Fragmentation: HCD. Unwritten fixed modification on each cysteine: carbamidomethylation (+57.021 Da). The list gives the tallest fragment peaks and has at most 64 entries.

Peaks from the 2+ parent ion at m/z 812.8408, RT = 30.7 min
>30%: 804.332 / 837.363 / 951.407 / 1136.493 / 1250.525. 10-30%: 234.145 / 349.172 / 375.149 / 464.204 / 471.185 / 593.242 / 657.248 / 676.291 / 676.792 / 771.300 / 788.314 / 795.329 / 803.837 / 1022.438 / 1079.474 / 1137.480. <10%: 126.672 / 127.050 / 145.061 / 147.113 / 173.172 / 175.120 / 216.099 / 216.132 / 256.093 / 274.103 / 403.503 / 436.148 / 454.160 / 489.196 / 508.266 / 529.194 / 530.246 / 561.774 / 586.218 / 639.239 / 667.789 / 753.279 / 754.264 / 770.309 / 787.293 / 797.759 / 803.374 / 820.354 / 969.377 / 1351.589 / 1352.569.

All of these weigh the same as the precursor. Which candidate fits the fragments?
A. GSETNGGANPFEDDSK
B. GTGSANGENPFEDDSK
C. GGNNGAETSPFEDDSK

Option A.

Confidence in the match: 99%
Fragment annotation:
mz,ion
147.113,y1
234.145,y2
349.172,y3
464.204,y4
593.242,y5
837.363,y7
951.407,y8
1022.438,y9
1079.474,y10
1136.493,y11
1250.525,y12
1351.589,y13
676.291,y13++
145.061,b2
274.103,b3
375.149,b4
489.196,b5
788.314,b9
216.132,y2-H2O
667.789,y13-NH3++
127.050,b2-H2O
256.093,b3-H2O
471.185,b5-H2O
529.194,b6-NH3
586.218,b7-NH3
657.248,b8-NH3
770.309,b9-H2O
771.300,b9-NH3
803.837,precursor-H2O++
804.332,precursor-NH3++
216.099,internal TN
676.792,y13++ isotope